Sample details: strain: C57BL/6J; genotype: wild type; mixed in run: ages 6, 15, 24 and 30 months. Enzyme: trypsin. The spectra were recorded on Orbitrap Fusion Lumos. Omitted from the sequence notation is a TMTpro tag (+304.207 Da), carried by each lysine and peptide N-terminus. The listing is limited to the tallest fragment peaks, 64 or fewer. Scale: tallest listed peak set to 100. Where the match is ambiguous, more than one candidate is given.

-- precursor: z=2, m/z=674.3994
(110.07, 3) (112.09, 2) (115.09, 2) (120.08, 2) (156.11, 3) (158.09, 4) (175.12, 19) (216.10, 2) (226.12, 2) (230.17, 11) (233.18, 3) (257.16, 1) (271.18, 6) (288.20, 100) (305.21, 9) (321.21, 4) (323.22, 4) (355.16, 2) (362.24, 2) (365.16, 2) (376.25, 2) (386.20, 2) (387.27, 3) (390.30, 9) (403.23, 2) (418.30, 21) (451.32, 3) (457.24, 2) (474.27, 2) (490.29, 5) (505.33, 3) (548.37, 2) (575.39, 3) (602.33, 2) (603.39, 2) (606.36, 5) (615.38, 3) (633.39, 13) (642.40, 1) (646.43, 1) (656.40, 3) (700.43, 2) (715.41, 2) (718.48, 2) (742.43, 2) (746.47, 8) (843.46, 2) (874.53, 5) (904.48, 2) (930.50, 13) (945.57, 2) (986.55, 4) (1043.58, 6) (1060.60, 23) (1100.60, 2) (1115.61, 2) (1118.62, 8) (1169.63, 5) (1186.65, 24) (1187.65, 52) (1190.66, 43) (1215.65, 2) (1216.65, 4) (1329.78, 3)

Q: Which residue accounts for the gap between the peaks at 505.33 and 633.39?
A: They sit 128.06 apart, and that matches glutamine (Q) (residue mass 128.06).

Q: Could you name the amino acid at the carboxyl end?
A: R (arginine).

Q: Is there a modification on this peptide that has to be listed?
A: None.

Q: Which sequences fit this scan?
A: ISQLQADLR [0.99]

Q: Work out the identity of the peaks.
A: 175.12 y1+, 288.20 y2+, 403.23 y3+, 474.27 y4+, 602.33 y5+, 715.41 y6+, 843.46 y7+, 930.50 y8+, 418.30 b1+, 505.33 b2+, 633.39 b3+, 746.47 b4+, 874.53 b5+, 945.57 b6+, 1060.60 b7+, 158.09 y1-NH3+, 271.18 y2-NH3+, 386.20 y3-NH3+, 457.24 y4-NH3+, 615.38 b3-H2O+, 390.30 a1+, 718.48 a4+, 216.10 internal SQ, 112.09 imm(R-NH3), 305.21 whole tag

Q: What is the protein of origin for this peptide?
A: Galactosylgalactosylxylosylprotein 3-beta-glucuronosyltransferase 3 (B3gat3, P58158), residues 51 to 59.